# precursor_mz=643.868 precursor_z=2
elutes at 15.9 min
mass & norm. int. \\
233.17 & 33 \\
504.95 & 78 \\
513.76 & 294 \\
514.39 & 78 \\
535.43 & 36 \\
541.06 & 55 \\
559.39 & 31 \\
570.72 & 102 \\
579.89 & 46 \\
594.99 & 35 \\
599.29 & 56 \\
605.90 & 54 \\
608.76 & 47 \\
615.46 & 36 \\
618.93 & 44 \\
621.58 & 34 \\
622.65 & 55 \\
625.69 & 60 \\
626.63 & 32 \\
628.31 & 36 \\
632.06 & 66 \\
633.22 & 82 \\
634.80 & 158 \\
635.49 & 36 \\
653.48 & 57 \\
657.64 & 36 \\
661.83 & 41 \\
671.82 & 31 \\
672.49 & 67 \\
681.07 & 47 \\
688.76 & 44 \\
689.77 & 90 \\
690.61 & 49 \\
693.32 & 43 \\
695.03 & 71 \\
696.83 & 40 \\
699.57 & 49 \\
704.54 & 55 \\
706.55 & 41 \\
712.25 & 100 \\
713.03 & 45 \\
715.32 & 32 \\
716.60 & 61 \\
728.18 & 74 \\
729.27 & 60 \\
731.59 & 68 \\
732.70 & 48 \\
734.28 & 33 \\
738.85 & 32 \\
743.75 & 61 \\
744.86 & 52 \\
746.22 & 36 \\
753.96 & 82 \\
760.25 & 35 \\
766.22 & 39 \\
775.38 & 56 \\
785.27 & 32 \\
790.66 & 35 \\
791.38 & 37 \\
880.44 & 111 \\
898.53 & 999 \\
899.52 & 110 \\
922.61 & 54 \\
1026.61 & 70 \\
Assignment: FLKPEIGHFAK (0.99)
Chemical formula: C63H95N15O14
Calculated mass: 1285.7183 Da
Bonds covered: 5 of 10
Organism: Mesomycoplasma hyopneumoniae
Observed mass: 1285.721 Da
Order not fixed by the main ion series: F1-L2, P4-E5, G7-H8, F9-K11
Fragment matches: a2 = 233.17, y9²⁺ = 513.76, y5 = 559.39, y10²⁺ or b10²⁺ = 570.72, b5 = 615.46, prec-H2O²⁺ = 634.80, y6 = 672.49, y8-H2O = 880.44, y8 = 898.53, y8 13C = 899.52, b8 = 922.61, y9 = 1026.61

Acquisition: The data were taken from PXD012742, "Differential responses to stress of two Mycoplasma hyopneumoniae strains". Species in the dataset: Mesomycoplasma hyopneumoniae J and Mesomycoplasma hyopneumoniae 7448. Protein extracts TCA-acetone precipitated, urea solubilised, reduced, alkylated, trypsin digested, HLB desalted; nanoLC on PepMap C18 with Orbitrap Elite data-dependent top-15 MS/MS, two technical replicates per biological replicate. Recorded for this sample: strain: 7448; treatment: control (no stress). Digestion enzyme: trypsin. Instrument: LTQ Orbitrap Elite, CID. Fragment m/z values are accurate only to about 0.5.